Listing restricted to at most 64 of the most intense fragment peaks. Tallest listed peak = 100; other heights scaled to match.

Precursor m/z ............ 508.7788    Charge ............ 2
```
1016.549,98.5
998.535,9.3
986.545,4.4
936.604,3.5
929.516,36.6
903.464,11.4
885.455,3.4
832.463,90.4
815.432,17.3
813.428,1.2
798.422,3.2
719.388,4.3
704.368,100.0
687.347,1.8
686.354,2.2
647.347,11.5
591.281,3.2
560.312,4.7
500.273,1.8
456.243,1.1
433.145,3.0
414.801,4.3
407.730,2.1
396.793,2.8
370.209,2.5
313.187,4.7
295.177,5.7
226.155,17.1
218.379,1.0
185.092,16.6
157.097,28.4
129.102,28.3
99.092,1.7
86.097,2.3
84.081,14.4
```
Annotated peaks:
ion	m/z
y5	560.312
y6	647.347
y7	704.368
y8	832.463
y9	929.516
b2	185.092
b3	313.187
b4	370.209
b8	798.422
b9	885.455
y7-H2O	686.354
y7-NH3	687.347
y8-NH3	815.432
y8-H2O^2	407.730
b3-H2O	295.177
a2	157.097
p	1016.549
internal PK	226.155
immonium K-NH3	84.081
immonium L/I	86.097
Proposed sequence: SPKGSARNSL (99%)
Molecular formula: C41H73N15O15
Matched intensity: 85%
Bonds covered: 7 of 9
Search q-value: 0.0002
Protein match: Coilin (COIL, P38432)
Observed mass: 1015.543 Da
Order taken from the database: A6-N8

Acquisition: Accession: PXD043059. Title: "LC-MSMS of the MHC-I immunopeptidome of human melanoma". Taxon: Homo sapiens. The sample: extract: MHC class I immunoprecipitated peptides. Was there a digestion step? No, the peptides were measured without protease treatment. Acquisition instrument: orbitrap.